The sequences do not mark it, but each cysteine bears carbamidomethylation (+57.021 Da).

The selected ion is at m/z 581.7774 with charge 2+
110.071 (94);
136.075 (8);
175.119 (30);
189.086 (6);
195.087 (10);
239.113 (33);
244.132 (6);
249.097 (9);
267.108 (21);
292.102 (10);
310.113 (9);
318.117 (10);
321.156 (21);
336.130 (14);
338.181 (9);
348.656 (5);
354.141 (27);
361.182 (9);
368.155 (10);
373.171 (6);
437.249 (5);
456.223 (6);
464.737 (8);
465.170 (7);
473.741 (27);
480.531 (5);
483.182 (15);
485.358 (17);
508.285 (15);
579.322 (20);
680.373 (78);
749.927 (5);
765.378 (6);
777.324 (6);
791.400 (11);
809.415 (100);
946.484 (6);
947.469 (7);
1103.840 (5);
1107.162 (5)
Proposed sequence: DTHETAAVYR (confident)
Theoretical neutral mass: 1161.5415 Da | Order not shown by the fragments: D1-T2
Annotated peaks:
m/z 809.415: y7
m/z 110.071: imm H
m/z 680.373: y6
m/z 239.113: int(TH)
m/z 175.119: y1
m/z 473.741: y8++
m/z 354.141: b3
m/z 321.156: y2-NH3
m/z 267.108: int(HE)
m/z 579.322: y5
m/z 483.182: b4
m/z 508.285: y4
m/z 336.130: b3-H2O
m/z 791.400: y7-H2O
m/z 368.155: int(THE)
m/z 338.181: y2
m/z 249.097: int(HE-H2O)
m/z 136.075: imm Y
m/z 464.737: y8-H2O++
m/z 465.170: b4-H2O
m/z 946.484: y8
m/z 373.171: int(ETAA)
m/z 189.086: a2
m/z 437.249: y3

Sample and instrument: Sample details: run type: standard. The technique used to fragment the peptides was HCD. Sample: chemically synthesised peptides.